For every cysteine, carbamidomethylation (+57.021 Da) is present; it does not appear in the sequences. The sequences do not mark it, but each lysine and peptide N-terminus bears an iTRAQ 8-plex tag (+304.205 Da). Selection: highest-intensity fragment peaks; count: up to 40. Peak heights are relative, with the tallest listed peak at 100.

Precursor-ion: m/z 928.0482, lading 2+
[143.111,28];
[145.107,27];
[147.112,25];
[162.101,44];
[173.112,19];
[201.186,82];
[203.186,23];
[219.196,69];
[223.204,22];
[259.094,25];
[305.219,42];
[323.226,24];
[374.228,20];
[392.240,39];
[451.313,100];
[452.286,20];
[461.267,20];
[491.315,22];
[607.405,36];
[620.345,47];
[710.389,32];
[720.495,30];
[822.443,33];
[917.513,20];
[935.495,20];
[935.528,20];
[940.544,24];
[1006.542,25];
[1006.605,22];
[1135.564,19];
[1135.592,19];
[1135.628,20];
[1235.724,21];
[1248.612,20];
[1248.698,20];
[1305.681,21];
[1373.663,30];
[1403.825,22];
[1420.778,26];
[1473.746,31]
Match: SVETTLAELGVK (confidence 0.99)
Calculated monoisotopic mass: 1854.0924 Da
Explained intensity: 34%
Cleavages seen: 8 of 11
Observed mass: 1854.082 Da
Order taken from the database: A7-E8, G10-V11
Peaks accounted for:
[143.111,28] ?;
[145.107,27] ?;
[147.112,25] ?;
[162.101,44] ?;
[173.112,19] ?;
[201.186,82] ?;
[203.186,23] ?;
[219.196,69] ?;
[223.204,22] ?;
[259.094,25] ?;
[305.219,42] ?;
[323.226,24] ?;
[374.228,20] ?;
[392.240,39] b1;
[451.313,100] y1;
[452.286,20] ?;
[461.267,20] ?;
[491.315,22] b2;
[607.405,36] y3;
[620.345,47] b3;
[710.389,32] ?;
[720.495,30] y4;
[822.443,33] b5;
[917.513,20] b6-H2O;
[935.495,20] ?;
[935.528,20] b6;
[940.544,24] ?;
[1006.542,25] ?;
[1006.605,22] ?;
[1135.564,19] ?;
[1135.592,19] ?;
[1135.628,20] b8;
[1235.724,21] y9;
[1248.612,20] ?;
[1248.698,20] b9;
[1305.681,21] ?;
[1373.663,30] ?;
[1403.825,22] ?;
[1420.778,26] ?;
[1473.746,31] ?

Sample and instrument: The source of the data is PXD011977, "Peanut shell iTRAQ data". This sample is of Arachis hypogaea origin. Sample conditions: run type: fraction series; material: shell; extract: high-pH reversed-phase peptide fraction; itraq channels: mixed treatment conditions. Proteolysis was carried out with trypsin. Spectrometer: TripleTOF 5600.